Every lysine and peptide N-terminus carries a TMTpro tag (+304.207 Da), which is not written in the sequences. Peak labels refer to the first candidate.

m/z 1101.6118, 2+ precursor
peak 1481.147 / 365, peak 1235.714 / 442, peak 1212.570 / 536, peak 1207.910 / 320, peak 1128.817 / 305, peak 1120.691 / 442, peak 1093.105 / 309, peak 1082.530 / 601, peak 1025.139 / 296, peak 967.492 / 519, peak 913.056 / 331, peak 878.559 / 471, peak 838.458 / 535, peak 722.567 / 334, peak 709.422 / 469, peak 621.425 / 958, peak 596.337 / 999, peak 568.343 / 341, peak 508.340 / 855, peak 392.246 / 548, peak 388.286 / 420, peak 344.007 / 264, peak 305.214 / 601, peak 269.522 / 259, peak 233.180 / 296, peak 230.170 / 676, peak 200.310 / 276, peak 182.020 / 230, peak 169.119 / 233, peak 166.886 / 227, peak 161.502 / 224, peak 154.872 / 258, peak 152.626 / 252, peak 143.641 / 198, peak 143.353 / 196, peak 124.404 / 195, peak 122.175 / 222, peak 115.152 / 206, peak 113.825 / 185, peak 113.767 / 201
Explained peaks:
mz,ion
305.214,whole tag
392.246,b1
508.340,y2
568.343,a3
596.337,b3
621.425,y3
709.422,b4
838.458,b5
878.559,y6
967.492,b6
1082.530,b7
1093.105,parent-17^2
1120.691,y8
1235.714,y9
Top hit: SGFIEEDELGSILKG (very high)
Modifications: only the fixed ones | Molecular formula: C86[13C]14H162N18[15N]4O32 | Theoretical neutral mass: 2201.2077 Da | Error: +0.6 ppm | Matched intensity: 52% | Protein: Parvalbumin alpha (Pvalb, P32848) | Location: 56-70 | Species: Mus musculus | Neutral mass: 2201.209 Da | Cleavage: one end was not made by the enzyme | Residues whose order the peaks leave open: G2-F3, E8-L9, G10-I12, K14-G15

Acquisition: Sample source (organism): Mus musculus. The sample: strain: C57BL/6J; genotype: wild type; mixed in run: ages 6, 15, 24 and 30 months. The protease here was trypsin. Instrument used: Orbitrap Fusion Lumos.